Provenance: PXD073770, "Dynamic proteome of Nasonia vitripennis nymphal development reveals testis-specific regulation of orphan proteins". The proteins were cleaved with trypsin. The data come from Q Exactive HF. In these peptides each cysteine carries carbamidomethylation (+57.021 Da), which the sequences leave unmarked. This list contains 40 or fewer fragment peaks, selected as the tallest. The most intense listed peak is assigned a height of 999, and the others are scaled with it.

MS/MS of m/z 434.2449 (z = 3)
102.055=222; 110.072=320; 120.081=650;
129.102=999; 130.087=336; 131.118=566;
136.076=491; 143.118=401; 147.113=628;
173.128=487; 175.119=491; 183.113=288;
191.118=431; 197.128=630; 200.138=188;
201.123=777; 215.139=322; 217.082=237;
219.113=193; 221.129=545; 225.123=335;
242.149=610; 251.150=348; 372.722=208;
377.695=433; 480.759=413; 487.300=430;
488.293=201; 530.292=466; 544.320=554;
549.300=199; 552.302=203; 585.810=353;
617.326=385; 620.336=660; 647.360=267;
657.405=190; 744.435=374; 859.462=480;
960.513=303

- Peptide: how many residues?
  A total of 12 residues.

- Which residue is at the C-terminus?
  Lysine, i.e. K.

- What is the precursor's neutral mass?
  Neutral mass = 3 × (m/z − 1.00728) = 1299.713 Da.

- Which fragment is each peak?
  y1-H2O	129.102
y1	147.113
b2	242.149
y5	544.320
y8	859.462
y10++	530.292
y4	487.300
y9++	480.759
y7	744.435
y11-NH3++	585.810
y1-NH3	130.087
b2-NH3	225.123
y9	960.513
y7++	372.722
y6	657.405

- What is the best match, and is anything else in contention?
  {"LQVTDSLGRPSK": "99%"}

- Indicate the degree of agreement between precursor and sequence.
  Calculated m/z 434.2455 implies an error of -1.4 ppm.

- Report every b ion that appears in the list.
  b2.